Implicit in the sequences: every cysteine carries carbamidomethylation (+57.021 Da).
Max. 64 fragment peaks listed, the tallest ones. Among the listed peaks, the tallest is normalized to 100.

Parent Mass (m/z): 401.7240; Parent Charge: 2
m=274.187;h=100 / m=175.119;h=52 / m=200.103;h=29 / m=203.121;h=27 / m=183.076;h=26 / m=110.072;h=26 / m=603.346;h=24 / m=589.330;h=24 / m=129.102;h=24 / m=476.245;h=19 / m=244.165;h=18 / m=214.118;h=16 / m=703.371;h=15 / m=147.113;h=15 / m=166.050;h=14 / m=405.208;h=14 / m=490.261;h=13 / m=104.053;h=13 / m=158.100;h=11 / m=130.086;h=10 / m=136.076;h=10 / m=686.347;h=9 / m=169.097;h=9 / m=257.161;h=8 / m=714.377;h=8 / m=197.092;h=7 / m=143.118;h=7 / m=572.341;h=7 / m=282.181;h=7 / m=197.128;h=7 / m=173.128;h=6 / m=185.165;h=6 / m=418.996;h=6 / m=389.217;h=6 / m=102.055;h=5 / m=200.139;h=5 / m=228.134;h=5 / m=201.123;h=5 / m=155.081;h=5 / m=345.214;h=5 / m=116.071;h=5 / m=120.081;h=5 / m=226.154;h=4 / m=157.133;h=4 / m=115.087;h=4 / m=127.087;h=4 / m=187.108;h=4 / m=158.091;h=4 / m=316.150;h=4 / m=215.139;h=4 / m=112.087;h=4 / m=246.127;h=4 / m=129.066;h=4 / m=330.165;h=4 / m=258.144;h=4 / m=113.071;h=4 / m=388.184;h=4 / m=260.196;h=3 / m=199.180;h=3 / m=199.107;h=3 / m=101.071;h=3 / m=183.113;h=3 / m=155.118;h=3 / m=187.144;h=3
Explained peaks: imm. E at 102.06, imm. R-NH3 at 112.09, y1-NH3 at 158.09, y1 at 175.12, b2-NH3 at 197.09, b2 at 214.12, y3-NH3 at 388.18, y3 at 405.21, y4 at 476.25, y5 at 589.33, y6-NH3 at 686.35, y6 at 703.37
Best hit: VNLATER [0.98]
Error: -1.3 ppm | Intensity explained: 24% | Measured neutral mass: 801.433 Da | Residues the ladder does not order: T5-E6

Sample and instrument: organism=Arabidopsis thaliana. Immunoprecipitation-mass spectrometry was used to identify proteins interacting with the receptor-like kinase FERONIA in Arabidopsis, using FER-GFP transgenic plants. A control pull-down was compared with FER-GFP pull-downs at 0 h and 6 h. Experimental condition: genotype: FER-GFP transgenic; treatment: FER-GFP pull-down. The protease here was trypsin. MS2 spectra: HCD, acquired on Q Exactive Plus.